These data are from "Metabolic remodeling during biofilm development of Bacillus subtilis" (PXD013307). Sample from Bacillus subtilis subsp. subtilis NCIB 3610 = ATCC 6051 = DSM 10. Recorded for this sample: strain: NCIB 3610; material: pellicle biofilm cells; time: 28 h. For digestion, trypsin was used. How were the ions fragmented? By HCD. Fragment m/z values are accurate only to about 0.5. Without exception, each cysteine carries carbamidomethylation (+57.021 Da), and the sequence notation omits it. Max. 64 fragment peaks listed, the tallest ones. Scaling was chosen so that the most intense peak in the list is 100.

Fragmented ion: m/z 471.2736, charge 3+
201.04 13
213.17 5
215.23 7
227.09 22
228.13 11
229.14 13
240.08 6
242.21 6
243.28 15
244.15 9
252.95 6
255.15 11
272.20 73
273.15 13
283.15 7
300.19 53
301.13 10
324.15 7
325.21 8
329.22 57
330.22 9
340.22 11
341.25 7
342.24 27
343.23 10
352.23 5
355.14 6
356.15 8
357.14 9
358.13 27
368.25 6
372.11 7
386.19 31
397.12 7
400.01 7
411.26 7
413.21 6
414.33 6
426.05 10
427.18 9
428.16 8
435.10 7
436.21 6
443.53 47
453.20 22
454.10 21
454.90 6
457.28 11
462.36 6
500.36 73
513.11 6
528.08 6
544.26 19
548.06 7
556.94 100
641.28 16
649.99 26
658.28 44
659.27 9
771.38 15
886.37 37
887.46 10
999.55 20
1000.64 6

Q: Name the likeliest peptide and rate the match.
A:
1. IWILDINSKPGR (99%)

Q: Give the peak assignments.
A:
y4(2+)	229.14
a2	272.20
b2	300.19
y3	329.22
y7(2+)	386.19
b3	413.21
y8(2+)	443.53
y4	457.28
y9(2+)	500.36
y5	544.26
y10(2+)	556.94
b5	641.28
y11(2+)	649.99
y6	658.28
y6 13C	659.27
y7	771.38
y8	886.37
y8 13C	887.46
y9	999.55
y9 13C	1000.64

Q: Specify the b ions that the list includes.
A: b2, b3 and b5.

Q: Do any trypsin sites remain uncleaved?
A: No missed cleavages.

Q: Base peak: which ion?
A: At m/z 556.94 the ion is y10(2+), which denotes the last 10 residues (ILDINSKPGR), charge 2+.